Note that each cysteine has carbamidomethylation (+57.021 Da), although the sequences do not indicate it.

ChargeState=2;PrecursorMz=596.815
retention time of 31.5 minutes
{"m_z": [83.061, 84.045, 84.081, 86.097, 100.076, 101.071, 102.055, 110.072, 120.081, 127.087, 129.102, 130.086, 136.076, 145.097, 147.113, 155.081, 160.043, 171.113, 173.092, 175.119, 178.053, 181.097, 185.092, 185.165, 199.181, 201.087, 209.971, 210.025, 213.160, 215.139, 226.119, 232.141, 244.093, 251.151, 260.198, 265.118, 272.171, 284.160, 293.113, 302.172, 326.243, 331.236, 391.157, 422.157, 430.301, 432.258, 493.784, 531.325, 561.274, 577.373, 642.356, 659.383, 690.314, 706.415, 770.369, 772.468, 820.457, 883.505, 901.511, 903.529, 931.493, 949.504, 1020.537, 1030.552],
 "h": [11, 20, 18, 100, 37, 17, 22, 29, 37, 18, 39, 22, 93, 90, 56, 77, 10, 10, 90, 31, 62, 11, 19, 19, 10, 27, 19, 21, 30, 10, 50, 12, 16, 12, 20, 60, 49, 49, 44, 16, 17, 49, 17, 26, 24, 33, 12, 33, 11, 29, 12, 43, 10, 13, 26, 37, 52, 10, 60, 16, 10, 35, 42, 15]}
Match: ATAENEFVALK
Chance of being right: 75%
Alternative assignments: TAAENEFVALK [15%]
The evidence is split between these peptides.
Marked peaks (best match): 84.045: immonium E-H2O, 84.081: immonium K-NH3, 86.097: immonium L/I, 102.055: immonium E, 120.081: immonium F, 129.102: y1-H2O, 130.086: y1-NH3, 145.097: a2, 147.113: y1, 155.081: b2-H2O, 173.092: b2, 226.119: b3-H2O, 260.198: y2, 331.236: y3, 430.301: y4, 577.373: y5, 706.415: y6, 820.457: y7, 931.493: y8-H2O, 949.504: y8, 1020.537: y9
Probably co-isolated: YEELQVTVGR, 2+, precursor 597.31. Ions: 175.119: y1, 232.141: y2, 293.113: b2, 422.157: b3, 432.258: y4, 531.325: y5, 659.383: y6, 772.468: y7, 901.511: y8, 1030.552: y9

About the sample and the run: Sample origin: Homo sapiens. Conditions of this sample: material: dermis (de-epithelialized skin); extract: 0.5 M sodium chloride (loosely bound ECM fraction). Digested with trypsin. What were the spectra measured on? Q Exactive.